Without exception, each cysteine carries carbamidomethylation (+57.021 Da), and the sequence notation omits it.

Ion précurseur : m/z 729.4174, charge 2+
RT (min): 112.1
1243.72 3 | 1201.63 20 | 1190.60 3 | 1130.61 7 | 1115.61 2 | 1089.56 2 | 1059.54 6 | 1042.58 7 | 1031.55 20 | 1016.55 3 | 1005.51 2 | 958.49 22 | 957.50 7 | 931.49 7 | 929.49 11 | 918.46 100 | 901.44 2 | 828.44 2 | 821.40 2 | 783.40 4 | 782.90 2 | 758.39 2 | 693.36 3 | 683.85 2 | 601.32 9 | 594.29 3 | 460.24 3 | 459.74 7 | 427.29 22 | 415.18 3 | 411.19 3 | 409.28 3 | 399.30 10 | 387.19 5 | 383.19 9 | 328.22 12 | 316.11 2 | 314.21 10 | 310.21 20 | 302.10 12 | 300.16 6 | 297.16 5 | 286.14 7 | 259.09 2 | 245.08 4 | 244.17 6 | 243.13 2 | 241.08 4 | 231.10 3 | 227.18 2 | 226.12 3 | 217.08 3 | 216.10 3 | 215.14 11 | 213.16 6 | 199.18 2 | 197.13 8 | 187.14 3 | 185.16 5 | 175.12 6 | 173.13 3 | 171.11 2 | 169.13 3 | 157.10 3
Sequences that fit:
1. ITLVIPQVSSSTGR: firm, 99%
Calculated monoisotopic mass: 1456.8249 Da
Precursor error: -3.2 ppm
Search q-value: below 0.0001
Protein match: 4-diphosphocytidyl-2-C-methyl-D-erythritol kinase (ispE, O67060)
Measured neutral mass: 1456.820 Da
Stretches of unproven order: I1-T2, S9-G13
Explained peaks:
175.12 → y1
185.16 → int. LV-CO
187.14 → a2
197.13 → b2-H2O
213.16 → int. LV
215.14 → b2
226.12 → int. PQ
310.21 → b3-H2O
314.21 → int. TLV
328.22 → b3
399.30 → a4
409.28 → b4-H2O
427.29 → b4
459.74 → y9^2
594.29 → y6
693.36 → y7
821.40 → y8
901.44 → y9-NH3
918.46 → y9
1031.55 → y10
1130.61 → y11
1243.72 → y12

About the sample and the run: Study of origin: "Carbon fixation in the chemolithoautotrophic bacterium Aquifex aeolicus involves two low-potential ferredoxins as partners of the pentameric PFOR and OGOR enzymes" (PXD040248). Taxonomy: Aquifex aeolicus. Proteolysis: trypsin. Mass spectrometer: Q Exactive. Fragmentation method: HCD.